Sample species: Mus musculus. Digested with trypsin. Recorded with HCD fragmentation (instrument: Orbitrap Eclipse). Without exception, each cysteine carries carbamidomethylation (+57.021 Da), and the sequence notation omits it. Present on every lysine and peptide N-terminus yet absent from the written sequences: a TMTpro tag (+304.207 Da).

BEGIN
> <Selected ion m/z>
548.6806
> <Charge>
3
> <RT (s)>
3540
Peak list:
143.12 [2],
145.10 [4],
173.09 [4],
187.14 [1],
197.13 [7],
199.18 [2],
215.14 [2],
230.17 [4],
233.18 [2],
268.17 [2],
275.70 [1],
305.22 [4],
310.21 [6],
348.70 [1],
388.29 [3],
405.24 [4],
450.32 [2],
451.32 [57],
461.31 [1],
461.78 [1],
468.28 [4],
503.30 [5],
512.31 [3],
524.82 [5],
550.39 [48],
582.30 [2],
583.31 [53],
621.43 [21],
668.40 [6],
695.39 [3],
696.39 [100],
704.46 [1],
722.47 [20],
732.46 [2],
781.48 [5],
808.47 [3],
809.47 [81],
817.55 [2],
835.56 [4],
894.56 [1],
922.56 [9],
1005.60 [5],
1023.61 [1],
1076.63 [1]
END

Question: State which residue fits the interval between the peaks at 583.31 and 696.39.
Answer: The separation is 113.08, consistent with leucine or isoleucine (L/I) at residue mass 113.08.

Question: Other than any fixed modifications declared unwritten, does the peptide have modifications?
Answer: No, none.

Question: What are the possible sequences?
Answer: YDILLTAVK
Conf.: 99%

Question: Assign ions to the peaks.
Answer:
145.10: int TA-CO
173.09: int TA
187.14: int LT-CO
197.13: int LT-H2O
215.14: int LT
275.70: y2++
305.22: whole tag
451.32: y1
468.28: b1
550.39: y2
583.31: b2
621.43: y3
668.40: a3
696.39: b3
704.46: y4-H2O
722.47: y4
781.48: a4
809.47: b4
817.55: y5-H2O
835.56: y5
894.56: a5
922.56: b5
1005.60: b6-H2O
1023.61: b6
1076.63: b7-H2O